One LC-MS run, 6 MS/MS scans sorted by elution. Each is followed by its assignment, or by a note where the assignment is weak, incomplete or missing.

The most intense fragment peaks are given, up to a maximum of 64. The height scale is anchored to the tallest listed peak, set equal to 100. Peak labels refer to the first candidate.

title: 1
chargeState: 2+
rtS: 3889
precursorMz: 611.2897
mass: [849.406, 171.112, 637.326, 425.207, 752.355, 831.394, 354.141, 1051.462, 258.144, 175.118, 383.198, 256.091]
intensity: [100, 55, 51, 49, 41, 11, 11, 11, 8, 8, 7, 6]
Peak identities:
171.112,b2
175.118,y1
258.144,b3
425.207,y7^2
637.326,y5
752.355,y6
831.394,y7-H2O
849.406,y7
1051.462,y9
Putative peptide: VASDPN[+0.9840]GELYR
Match confidence: 99%
Chemical formula: C52H80N14O20 | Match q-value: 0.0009 | Order taken from the database: V1-A2, G7-Y10

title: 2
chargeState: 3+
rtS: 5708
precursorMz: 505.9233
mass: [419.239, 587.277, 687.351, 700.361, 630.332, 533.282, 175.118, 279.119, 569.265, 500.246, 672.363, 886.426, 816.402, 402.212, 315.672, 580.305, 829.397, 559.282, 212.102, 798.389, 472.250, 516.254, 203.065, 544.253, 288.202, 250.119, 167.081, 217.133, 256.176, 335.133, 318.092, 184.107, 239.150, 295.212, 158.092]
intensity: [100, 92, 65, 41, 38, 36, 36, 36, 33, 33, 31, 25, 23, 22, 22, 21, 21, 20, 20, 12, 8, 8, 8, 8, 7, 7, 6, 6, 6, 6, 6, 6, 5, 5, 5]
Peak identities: no assignments
Putative peptide: unknown

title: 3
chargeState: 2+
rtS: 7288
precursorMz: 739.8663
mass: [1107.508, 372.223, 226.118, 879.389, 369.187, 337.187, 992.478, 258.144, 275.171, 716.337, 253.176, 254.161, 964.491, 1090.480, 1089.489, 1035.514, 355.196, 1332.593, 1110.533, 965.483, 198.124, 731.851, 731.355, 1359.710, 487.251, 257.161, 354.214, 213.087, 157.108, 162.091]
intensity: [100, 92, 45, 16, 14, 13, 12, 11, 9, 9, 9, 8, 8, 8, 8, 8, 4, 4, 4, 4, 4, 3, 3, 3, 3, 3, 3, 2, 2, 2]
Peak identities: no assignments
Putative peptide: unknown

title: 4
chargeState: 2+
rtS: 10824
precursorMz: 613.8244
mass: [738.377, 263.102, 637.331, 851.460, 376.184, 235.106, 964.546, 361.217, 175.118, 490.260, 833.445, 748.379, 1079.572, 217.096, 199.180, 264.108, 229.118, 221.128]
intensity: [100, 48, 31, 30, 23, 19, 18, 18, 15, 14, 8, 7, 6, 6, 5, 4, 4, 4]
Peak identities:
175.118,y1
235.106,a2
263.102,b2
376.184,b3
637.331,y4
738.377,y5
833.445,y6-H2O
851.460,y6
964.546,y7
Putative peptide: DFLLTLYE[+57.0215]R
Match confidence: 70%

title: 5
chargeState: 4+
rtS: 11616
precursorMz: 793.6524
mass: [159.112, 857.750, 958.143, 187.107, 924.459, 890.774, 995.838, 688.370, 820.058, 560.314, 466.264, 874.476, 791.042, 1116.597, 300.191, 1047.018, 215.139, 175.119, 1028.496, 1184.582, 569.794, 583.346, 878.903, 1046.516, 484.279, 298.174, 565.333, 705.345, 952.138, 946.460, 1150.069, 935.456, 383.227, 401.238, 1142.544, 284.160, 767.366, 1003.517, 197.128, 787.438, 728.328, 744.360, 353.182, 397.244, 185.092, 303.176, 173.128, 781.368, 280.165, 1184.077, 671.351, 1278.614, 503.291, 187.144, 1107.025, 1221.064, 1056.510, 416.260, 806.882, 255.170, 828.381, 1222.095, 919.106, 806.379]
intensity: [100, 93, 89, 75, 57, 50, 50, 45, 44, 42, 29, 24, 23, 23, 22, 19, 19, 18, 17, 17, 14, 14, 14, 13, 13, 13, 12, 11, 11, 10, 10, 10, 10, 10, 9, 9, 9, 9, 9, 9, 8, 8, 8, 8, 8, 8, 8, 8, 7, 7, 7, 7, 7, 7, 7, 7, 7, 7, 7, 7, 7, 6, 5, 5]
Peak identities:
159.112,a2
175.119,y1
185.092,PS internal
187.107,b2
187.144,IT-CO internal
197.128,IT-H2O internal
215.139,IT internal
300.191,b3
303.176,y2
383.227,b4-H2O
401.238,b4
416.260,y3
484.279,b5-H2O
503.291,y4
560.314,y5
583.346,b6-H2O
671.351,y6-NH3
688.370,y6
767.366,y22^3
787.438,y7
791.042,y23^3
857.750,y25^3
874.476,y8
890.774,y26^3
924.459,y27^3
958.143,y28^3
995.838,y29^3
1003.517,y9
1028.496,b21^2
1046.516,y20^2
1047.018,y20^2 iso1
1116.597,y10
1184.077,b24-H2O^2
1184.582,b24-NH3^2
Putative peptide: SVITTVVTAADAAGRFPSSSDLESVQGSIQR with a sodium ion in place of a proton (+21.982 Da) (unlocalised)
Match confidence: 90%

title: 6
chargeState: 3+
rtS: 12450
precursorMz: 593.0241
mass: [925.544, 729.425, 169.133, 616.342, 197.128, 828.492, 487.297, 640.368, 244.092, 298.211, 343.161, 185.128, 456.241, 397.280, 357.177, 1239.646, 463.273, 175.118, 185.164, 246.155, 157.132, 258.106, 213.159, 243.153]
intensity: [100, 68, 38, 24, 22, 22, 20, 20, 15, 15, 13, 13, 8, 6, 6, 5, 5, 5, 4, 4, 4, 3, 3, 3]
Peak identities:
157.132,a2
169.133,VP-CO internal
175.118,y1
185.128,b2
185.164,LV-CO internal
197.128,VP internal
213.159,LV internal
244.092,QD internal
246.155,y2
298.211,b3
343.161,VQD internal
357.177,QDL internal
397.280,b4
456.241,LVQD internal
463.273,y8^2
616.342,y5
640.368,b6
729.425,y6
828.492,y7
925.544,y8
Putative peptide: IALVQDLVPVLE[+14.0157]QVAR
Match confidence: 25%

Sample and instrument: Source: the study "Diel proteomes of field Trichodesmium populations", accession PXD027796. Recorded for this sample: organism: Trichodesmium; material: colonies of mixed morphology; setting: open ocean surface, subtropical Atlantic; extract: SDS protein extract, tryptic digest. The digestion used trypsin. Recorded on Q Exactive HF.